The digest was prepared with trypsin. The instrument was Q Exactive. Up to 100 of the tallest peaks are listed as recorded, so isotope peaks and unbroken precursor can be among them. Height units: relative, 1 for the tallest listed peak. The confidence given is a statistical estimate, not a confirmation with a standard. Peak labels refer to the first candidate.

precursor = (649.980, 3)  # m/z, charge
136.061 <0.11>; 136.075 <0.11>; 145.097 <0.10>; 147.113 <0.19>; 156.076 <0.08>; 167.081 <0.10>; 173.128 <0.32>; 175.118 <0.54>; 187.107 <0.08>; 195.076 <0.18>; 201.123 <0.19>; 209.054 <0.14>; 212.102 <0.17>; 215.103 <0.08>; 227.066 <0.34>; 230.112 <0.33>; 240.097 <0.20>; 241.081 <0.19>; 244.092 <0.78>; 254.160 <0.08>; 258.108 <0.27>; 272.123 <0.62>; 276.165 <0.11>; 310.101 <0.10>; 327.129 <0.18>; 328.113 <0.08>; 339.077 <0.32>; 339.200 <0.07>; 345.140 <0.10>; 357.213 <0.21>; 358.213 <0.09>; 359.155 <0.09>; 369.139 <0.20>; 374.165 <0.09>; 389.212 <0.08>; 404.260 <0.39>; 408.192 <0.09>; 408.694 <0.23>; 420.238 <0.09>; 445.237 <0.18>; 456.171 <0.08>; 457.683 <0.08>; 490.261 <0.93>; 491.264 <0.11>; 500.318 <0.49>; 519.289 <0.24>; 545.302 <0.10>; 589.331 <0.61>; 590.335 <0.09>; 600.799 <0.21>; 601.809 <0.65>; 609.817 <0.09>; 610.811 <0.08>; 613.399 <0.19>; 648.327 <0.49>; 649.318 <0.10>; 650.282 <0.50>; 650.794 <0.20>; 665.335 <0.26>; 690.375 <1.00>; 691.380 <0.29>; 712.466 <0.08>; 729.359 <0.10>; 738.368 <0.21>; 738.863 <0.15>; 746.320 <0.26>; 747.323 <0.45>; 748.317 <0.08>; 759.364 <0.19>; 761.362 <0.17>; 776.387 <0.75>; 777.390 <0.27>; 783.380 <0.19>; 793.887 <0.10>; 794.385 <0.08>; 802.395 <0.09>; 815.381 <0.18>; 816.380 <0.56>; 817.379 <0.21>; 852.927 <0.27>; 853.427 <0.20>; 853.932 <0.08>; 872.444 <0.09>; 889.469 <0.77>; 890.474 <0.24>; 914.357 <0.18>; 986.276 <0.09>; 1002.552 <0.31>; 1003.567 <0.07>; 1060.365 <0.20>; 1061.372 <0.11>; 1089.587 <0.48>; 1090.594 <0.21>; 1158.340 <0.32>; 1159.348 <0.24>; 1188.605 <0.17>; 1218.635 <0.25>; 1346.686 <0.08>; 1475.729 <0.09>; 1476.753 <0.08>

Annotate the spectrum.
y1 (175.118) | y2 (276.165) | y3 (404.260) | y4 (519.289) | y5 (648.327) | y6 (776.387) | y7 (889.469) | y7²⁺ (445.237) | y8 (1002.552) | y9 (1089.587) | y9²⁺ (545.302) | y10 (1218.635) | y10²⁺ (609.817) | y11 (1346.686) | y12 (1475.729) | y12²⁺ (738.368) | y13²⁺ (802.395) | y14²⁺ (852.927) | b2 (244.092) | b3 (345.140) | y6-NH3 (759.364) | y7-NH3 (872.444) | y11-NH3²⁺ (665.335) | y12-H2O²⁺ (729.359) | y13-NH3²⁺ (793.887) | b2-NH3 (227.066) | b3-H2O (327.129) | b3-NH3 (328.113) | b4-NH3 (456.171) | int. TQE (359.155) | y12²⁺ 13C (738.863) | y6 13C (777.390) | y13-NH3²⁺ 13C (794.385) | y14²⁺ 13C (853.427) | y14²⁺ 13C2 (853.932) | y7 13C (890.474) | y9 13C (1090.594)

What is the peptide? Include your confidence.
1. DQTQEQESLLQEDKTR, probability 99%

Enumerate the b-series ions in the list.
b2 and b3.

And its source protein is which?
Microtubule associated protein 1A (MAP1A, F6VXP6, Macaca mulatta), residues 1763 to 1778; number of other genes with the same peptide: 1.